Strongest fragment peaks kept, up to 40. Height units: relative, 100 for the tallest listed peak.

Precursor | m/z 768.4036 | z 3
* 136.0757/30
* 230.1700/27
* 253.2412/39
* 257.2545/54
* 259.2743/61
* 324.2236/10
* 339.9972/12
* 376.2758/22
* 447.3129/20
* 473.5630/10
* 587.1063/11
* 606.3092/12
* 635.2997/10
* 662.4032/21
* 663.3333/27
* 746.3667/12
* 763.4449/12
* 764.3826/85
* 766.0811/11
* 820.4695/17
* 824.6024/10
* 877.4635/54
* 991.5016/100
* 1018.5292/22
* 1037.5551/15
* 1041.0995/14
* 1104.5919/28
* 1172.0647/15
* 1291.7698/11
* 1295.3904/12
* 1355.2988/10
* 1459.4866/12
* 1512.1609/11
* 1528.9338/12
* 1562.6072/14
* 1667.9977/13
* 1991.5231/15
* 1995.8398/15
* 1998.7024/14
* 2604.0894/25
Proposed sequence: (+229.16)-GSTMGTLNIYSEGTNTAK(+229.16)
Posterior probability: 99%
Mods: a TMT 6/10/11-plex tag on the N-terminus and a TMT 6/10/11-plex tag on K18; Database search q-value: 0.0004; Measured neutral mass: 2302.189 Da; Order taken from the database: G1-M4, Y10-E12, N15-T16
Annotation:
* 136.0757/30 "Y immonium"
* 230.1700/27 "cleaved tag"
* 253.2412/39 "?"
* 257.2545/54 "?"
* 259.2743/61 "?"
* 324.2236/10 "?"
* 339.9972/12 "?"
* 376.2758/22 "y1"
* 447.3129/20 "y2"
* 473.5630/10 "?"
* 587.1063/11 "?"
* 606.3092/12 "b4"
* 635.2997/10 "?"
* 662.4032/21 "y4"
* 663.3333/27 "b5"
* 746.3667/12 "b6-H2O"
* 763.4449/12 "y5"
* 764.3826/85 "b6"
* 766.0811/11 "?"
* 820.4695/17 "y6"
* 824.6024/10 "?"
* 877.4635/54 "b7"
* 991.5016/100 "b8"
* 1018.5292/22 "y8-H2O"
* 1037.5551/15 "?"
* 1041.0995/14 "?"
* 1104.5919/28 "b9"
* 1172.0647/15 "?"
* 1291.7698/11 "?"
* 1295.3904/12 "?"
* 1355.2988/10 "?"
* 1459.4866/12 "?"
* 1512.1609/11 "?"
* 1528.9338/12 "?"
* 1562.6072/14 "?"
* 1667.9977/13 "?"
* 1991.5231/15 "?"
* 1995.8398/15 "?"
* 1998.7024/14 "?"
* 2604.0894/25 "?"

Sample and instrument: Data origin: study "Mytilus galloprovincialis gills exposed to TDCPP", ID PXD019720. Organism of origin: Mytilus galloprovincialis. Enzyme used for proteolysis: trypsin. The mass spectrometer used for acquisition was LTQ Orbitrap Elite.